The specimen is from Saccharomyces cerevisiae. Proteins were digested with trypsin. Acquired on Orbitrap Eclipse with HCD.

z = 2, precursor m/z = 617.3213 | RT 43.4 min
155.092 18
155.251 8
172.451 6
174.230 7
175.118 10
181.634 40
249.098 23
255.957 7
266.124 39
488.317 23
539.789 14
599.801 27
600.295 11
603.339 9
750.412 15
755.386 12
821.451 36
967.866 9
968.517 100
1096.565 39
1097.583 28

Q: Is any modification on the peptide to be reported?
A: No modifications to list.

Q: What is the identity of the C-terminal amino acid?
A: Arginine [R].

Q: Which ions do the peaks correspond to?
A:
| m/z | ion |
|---|---|
| 175.118 | y1 +R |
| 488.317 | y4 +LSL |
| 603.339 | y5 +D |
| 750.412 | y6 +F |
| 821.451 | y7 +A |
| 968.517 | y8 +F |
| 1096.565 | y9 +Q |
| 266.124 | b2 +HQ |
| 539.789 | y9-H2O^2 |
| 249.098 | b2-NH3 |

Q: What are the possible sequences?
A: HQFAFDLSLR
Est. probability: 99%

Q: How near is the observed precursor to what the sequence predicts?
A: The m/z calculates to 617.3224, so the error is -1.7 ppm.

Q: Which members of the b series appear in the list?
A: b2.

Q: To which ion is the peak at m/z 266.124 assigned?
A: The peak at m/z 266.124 is b2: the first 2 residues (HQ), charge 1+.

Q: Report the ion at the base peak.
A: It is y8 at m/z 968.517: the last 8 residues (FAFDLSLR), charge 1+.